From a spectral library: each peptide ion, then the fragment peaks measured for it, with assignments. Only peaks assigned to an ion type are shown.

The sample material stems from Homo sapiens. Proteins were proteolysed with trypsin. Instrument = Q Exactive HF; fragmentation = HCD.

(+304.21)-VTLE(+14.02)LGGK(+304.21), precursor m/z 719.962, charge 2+
305.215 68 cleaved tag
376.288 41 a(1)
404.283 100 b(1)
451.321 88 y(1)
487.320 9 b(2)-H2O
491.316 25 y(2)-NH3
505.331 54 b(2)
508.343 34 y(2)
565.364 84 y(3)
590.422 12 a(3)
600.404 11 b(3)-H2O
618.416 49 b(3)
678.448 50 y(4)
733.476 9 a(4)
761.474 69 b(4)
821.507 31 y(5)
874.567 32 b(5)
931.581 18 b(6)
934.590 21 y(6)
988.602 15 b(7)
1035.640 40 y(7)
Chance of being right: 90%

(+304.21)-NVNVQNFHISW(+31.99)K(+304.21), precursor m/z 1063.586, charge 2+
110.072 11 H immonium
305.215 27 cleaved tag
391.263 7 a(1)
419.258 65 b(1)
451.321 34 y(1)
490.332 19 a(2)
518.327 33 b(2)
604.374 6 a(3)
615.342 6 b(3)-NH3
629.339 4 b(8)^2+
632.370 66 b(3)
652.363 28 y(2)-NH3
669.391 20 y(2)
703.444 25 a(4)
731.439 49 b(4)
738.408 5 y(3)-H2O
756.422 100 y(3)
831.504 5 a(5)
859.497 35 b(5)
869.507 48 y(4)
945.540 6 a(6)
956.510 5 b(6)-NH3
973.541 38 b(6)
1006.566 47 y(5)
1054.580 4 precursor-H2O^2+
1055.077 22 precursor-NH3^2+
1092.615 13 a(7)
1120.610 41 b(7)
1153.634 21 y(6)
1229.673 13 a(8)
1240.641 7 b(8)-NH3
1257.670 49 b(8)
1267.679 18 y(7)
1342.758 6 a(9)
1370.752 21 b(9)
1377.722 4 y(8)-H2O
1378.712 10 y(8)-NH3
1395.734 13 y(8)
1457.786 5 b(10)
1494.801 6 y(9)
1608.851 10 y(10)
1675.857 4 b(11)
1707.919 5 y(11)
Chance of being right: 90%

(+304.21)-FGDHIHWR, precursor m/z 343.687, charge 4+
110.072 45 H immonium
112.087 1 R-NH3 immonium
120.081 100 F immonium
158.093 2 y(1)-NH3
159.092 4 W immonium
175.119 17 y(1)
223.156 8 internal HI-CO
225.098 2 internal DH-CO
249.632 2 y(3)^2+
250.139 1 y(5)^3+
251.150 6 internal HI
253.093 7 internal DH
296.151 2 internal HW-CO
305.215 43 cleaved tag
310.115 16 internal GDH
324.145 3 internal HW
361.198 15 y(2)
366.177 1 internal DHI
374.704 5 y(5)^2+
423.199 2 internal GDHI
424.288 3 a(1)
451.724 2 y(7)-H2O^2+
452.283 4 b(1)
460.728 2 y(7)^2+
481.231 3 y(3)-NH3
498.258 27 y(3)
611.342 15 y(4)
624.331 2 b(3)
748.399 1 y(5)
Chance of being right: 99%

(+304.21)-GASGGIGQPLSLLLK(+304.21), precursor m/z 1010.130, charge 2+
280.166 7 internal PLS-H2O
298.176 6 internal PLS
305.215 19 cleaved tag
362.236 15 b(1)
405.279 6 a(2)
411.261 3 internal PLSL
433.274 19 b(2)
451.321 82 y(1)
492.311 3 a(3)
520.307 15 b(3)
524.343 5 internal PLSLL
564.405 46 y(2)
577.329 8 b(4)
634.349 29 b(5)
677.490 33 y(3)
719.439 17 a(6)
747.434 35 b(6)
790.574 13 y(4)
804.455 23 b(7)
877.606 23 y(5)
904.519 18 a(8)
932.515 100 b(8)
990.689 4 y(6)
1001.129 5 precursor-H2O^2+
1087.744 58 y(7)
1114.661 4 a(10)
1142.652 15 b(10)
1198.780 4 y(8)-NH3
1211.669 5 b(11)-H2O
1229.686 13 b(11)
1272.825 12 y(9)
1324.760 8 b(12)-H2O
1342.767 9 b(12)
1455.851 13 b(13)
1499.952 4 y(12)
1568.933 8 b(14)
1586.984 3 y(13)
Chance of being right: 99%